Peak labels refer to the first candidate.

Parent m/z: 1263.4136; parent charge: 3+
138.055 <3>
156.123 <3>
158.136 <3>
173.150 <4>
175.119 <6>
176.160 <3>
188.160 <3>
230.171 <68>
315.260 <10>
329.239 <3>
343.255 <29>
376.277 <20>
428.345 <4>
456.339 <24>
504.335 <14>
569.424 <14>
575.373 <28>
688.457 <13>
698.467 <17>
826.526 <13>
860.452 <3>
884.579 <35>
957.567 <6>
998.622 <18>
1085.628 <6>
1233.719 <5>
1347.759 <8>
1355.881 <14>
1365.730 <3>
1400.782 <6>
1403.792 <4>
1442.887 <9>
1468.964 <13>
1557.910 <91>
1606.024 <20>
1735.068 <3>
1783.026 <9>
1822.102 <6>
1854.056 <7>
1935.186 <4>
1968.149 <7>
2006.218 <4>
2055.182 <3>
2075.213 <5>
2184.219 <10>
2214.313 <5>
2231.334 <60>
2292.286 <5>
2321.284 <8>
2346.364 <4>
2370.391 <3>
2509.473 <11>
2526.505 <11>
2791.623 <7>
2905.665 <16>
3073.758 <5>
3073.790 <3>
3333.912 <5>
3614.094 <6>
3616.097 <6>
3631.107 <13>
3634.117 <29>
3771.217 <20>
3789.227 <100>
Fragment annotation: 376.277 -> y1+; 504.335 -> y2+; 575.373 -> y3+; 688.457 -> y4+; 884.579 -> y6+; 998.622 -> y7+; 1355.881 -> y8+; 1468.964 -> y9+; 1606.024 -> y10+; 1735.068 -> y11+; 1822.102 -> y12+; 1935.186 -> y13+; 2006.218 -> y14+; 2231.334 -> y16+; 2346.364 -> y17+; 343.255 -> b1+; 456.339 -> b2+; 569.424 -> b3+; 698.467 -> b4+; 826.526 -> b5+; 957.567 -> b6+; 1085.628 -> b7+; 1442.887 -> b8+; 1557.910 -> b9+; 1783.026 -> b11+; 1854.056 -> b12+; 2214.313 -> y16-NH3+; 3073.758 -> y21-NH3+; 315.260 -> a1+; 428.345 -> a2+; 230.171 -> intact tag
Candidate: (tmt)-LILEQMQK(tmt)DPQALSEHLK(tmt)NPVIAQK(tmt)
Confidence in the match: 99%
Competing matches: n/a
Calculated mass: 3787.2205 Da; Precursor mass error: -0.4 ppm; Bonds covered: 22 of 24; Measured neutral mass: 3787.219 Da; Residues the ladder does not order: P10-Q11, P20-V21

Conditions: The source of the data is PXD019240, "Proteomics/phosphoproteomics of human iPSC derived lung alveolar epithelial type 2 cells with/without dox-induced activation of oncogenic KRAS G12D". Organism(s): Homo sapiens. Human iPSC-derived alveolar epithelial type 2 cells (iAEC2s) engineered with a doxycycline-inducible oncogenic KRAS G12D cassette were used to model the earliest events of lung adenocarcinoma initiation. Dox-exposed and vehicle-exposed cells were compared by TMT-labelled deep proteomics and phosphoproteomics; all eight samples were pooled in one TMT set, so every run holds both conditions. Sample details: strain: iPSC line with NKX2-1 GFP and SFTPC tdTomato reporters; material: iPSC-derived alveolar epithelial type 2 cells; genotype: doxycycline-inducible KRAS G12D in AAVS1; extract: whole proteome; tmt mix: doxycycline vs vehicle. The digest was prepared with trypsin. Measured on Q Exactive HF-X. Fragments with a clear isotope pattern were recalculated as singly charged ions.